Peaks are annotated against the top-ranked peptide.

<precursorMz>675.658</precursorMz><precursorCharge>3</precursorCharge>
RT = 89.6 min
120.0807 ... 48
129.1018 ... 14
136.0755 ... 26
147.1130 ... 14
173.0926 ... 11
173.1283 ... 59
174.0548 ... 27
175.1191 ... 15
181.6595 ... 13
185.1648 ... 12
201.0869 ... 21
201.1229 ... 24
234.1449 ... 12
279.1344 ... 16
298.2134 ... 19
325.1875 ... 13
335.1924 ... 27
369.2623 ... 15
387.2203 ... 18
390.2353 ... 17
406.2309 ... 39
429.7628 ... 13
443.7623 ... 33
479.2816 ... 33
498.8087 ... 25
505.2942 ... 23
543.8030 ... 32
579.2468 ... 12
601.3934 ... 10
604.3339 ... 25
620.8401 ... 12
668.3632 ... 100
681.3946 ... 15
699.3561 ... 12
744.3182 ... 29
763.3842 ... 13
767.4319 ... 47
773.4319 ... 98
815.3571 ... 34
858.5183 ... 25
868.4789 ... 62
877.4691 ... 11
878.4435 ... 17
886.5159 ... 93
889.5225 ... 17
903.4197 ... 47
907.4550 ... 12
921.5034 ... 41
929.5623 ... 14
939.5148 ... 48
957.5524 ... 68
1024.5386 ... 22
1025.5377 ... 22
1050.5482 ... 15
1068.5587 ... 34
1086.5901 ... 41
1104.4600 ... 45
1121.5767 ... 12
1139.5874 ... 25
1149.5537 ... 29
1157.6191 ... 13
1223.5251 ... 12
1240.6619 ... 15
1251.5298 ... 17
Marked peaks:
147.1130  y1 +K
390.2353  y4 +SGV
604.3339  y6 +VD
921.5034  y9 +FVA
744.3182  b6
815.3571  b7 +A
1104.4600  b9 +AW[+31.9898]
1251.5298  b10 +F
129.1018  y1-H2O
120.0807  b2-NH3²⁺
Suggested sequence: RVDDEEAAW[+31.9898]FVAVDSGVK [tentative, 40%]; alternatively something unlisted [tentative, 60%]

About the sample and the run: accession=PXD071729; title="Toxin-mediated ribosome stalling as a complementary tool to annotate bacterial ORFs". Taxonomy: Mycobacterium tuberculosis H37Rv. The study uses induction of the ribosome-stalling toxin VapC4 in Mycobacterium tuberculosis to find newly synthesized proteins and help annotate open reading frames. A vapC4 expression plasmid was induced (or not) with anhydrotetracycline in a parental strain and a vapBC4 deletion strain, and nascent proteins were labelled and enriched. Proteins were cut into peptides with trypsin. For these measurements the instrument was Orbitrap Eclipse.